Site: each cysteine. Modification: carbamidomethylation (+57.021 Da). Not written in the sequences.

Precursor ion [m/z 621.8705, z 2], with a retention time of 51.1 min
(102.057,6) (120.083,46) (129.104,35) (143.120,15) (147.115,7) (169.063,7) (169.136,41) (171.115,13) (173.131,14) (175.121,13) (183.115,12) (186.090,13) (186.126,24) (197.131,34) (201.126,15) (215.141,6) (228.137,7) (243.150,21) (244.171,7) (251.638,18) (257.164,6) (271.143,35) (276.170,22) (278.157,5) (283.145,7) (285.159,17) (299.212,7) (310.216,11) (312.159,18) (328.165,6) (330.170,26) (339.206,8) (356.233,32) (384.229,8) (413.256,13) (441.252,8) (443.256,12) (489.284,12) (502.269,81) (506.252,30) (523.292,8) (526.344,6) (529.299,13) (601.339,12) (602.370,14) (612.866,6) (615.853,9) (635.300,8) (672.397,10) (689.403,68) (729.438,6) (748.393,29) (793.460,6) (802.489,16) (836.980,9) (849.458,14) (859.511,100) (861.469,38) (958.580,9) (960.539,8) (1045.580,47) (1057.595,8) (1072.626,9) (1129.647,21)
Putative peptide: IGGGVGISLSNLR (prob. 0.99)
Modifications: none
Theoretical neutral mass: 1241.7092 Da
Explained intensity: 36%
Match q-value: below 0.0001
Stretches of unproven order: S10-L12
Fragment matches:
175.121 → y1
489.284 → y4
602.370 → y5
689.403 → y6
802.489 → y7
859.511 → y8
958.580 → y9
1072.626 → y11
1129.647 → y12
171.115 → b2
228.137 → b3
285.159 → b4
384.229 → b5
441.252 → b6
143.120 → a2
257.164 → a4
356.233 → a5
413.256 → a6
612.866 → parent-H2O 2+
271.143 → int(GGGV)
Likely co-fragmented peptide: ANPVILEPMMK (2+), giving y1 147.115, b2 186.090, y2 278.157, b3 283.145, y4 506.252, y5 635.300, y7 861.469, y8 960.539, y9 1057.595

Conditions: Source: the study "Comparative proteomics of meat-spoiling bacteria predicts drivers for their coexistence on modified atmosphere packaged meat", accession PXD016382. Sample details: material: bacterial cells; medium: meat simulation medium; time: exponential growth phase. Proteins were proteolysed with trypsin. Which instrument and fragmentation? Q Exactive HF-X and HCD.